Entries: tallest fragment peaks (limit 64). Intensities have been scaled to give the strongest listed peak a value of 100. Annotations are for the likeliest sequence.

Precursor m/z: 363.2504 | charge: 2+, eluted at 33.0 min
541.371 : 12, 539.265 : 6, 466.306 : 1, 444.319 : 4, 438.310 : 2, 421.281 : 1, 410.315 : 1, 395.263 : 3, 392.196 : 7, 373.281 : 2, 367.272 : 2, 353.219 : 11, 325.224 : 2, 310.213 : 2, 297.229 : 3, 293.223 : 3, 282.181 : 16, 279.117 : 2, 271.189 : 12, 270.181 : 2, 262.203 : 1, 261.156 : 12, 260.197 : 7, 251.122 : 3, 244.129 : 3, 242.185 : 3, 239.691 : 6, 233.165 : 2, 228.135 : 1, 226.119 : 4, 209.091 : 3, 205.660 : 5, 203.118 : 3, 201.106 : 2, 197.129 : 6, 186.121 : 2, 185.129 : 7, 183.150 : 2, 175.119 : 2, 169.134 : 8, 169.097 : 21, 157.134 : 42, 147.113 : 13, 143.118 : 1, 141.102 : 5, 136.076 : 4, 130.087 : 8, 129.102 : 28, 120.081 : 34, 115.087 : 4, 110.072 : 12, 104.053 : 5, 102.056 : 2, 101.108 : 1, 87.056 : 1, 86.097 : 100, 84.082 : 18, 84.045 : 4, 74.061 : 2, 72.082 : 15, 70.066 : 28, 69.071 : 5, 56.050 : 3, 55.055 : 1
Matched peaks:
y1 +K 147.11
y2 +L 260.20
y3 +I 373.28
y4 +A 444.32
y5 +P 541.37
y5++ 271.19
b2 +AI 185.13
b3 +P 282.18
b4 +A 353.22
b5 +I 466.31
y1-H2O 129.10
y1-NH3 130.09
y2-H2O 242.19
a2 157.13
a4 325.22
a5 438.31
int. PA-CO 141.10
int. PA 169.10
int. IPAI 395.26
imm(P) 70.07
imm(K-NH3) 84.08
imm(L/I) 86.10
imm(K) 101.11
Proposed sequence: AIPAILK
ID confidence: strong, 90%
Precursor error: +2.1 ppm
Explained intensity: 65%
Bonds covered: 5 of 6
Precursor neutral mass: 724.486 Da
Residues whose order the peaks leave open: A1-I2

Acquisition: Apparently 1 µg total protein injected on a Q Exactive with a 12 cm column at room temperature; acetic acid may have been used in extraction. The protein sample was treated with trypsin for digestion. Which fragmentation method? HCD.